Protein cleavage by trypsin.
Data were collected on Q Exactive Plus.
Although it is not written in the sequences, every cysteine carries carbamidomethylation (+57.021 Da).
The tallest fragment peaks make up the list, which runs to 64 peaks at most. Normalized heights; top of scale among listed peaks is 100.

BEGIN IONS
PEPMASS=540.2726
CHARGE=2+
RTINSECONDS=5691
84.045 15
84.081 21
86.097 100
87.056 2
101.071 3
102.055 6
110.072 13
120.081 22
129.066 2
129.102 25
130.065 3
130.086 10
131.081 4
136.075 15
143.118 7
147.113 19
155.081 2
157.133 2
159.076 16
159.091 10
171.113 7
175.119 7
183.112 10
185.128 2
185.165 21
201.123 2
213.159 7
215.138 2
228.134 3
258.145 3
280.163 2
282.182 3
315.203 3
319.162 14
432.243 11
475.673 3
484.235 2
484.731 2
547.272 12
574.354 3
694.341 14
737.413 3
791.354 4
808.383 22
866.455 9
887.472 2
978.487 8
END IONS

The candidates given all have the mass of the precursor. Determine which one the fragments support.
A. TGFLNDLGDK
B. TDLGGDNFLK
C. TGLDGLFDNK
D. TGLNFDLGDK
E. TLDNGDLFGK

D
b and y ions with a match: 6 for A, 3 for B, 4 for C, 8 for D and 3 for E.

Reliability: 0.99
Assignments: 86.097 -> immonium L/I; 129.102 -> y1-H2O; 120.081 -> immonium F; 808.383 -> y7; 84.081 -> immonium K-NH3; 147.113 -> y1; 159.076 -> b2; 319.162 -> y3; 694.341 -> y6; 547.272 -> y5; 432.243 -> y4; 130.086 -> y1-NH3; 978.487 -> y9; 143.118 -> internal GL-CO; 171.113 -> internal GL; 791.354 -> y7-NH3; 131.081 -> a2; 228.134 -> internal LN; 87.056 -> immonium N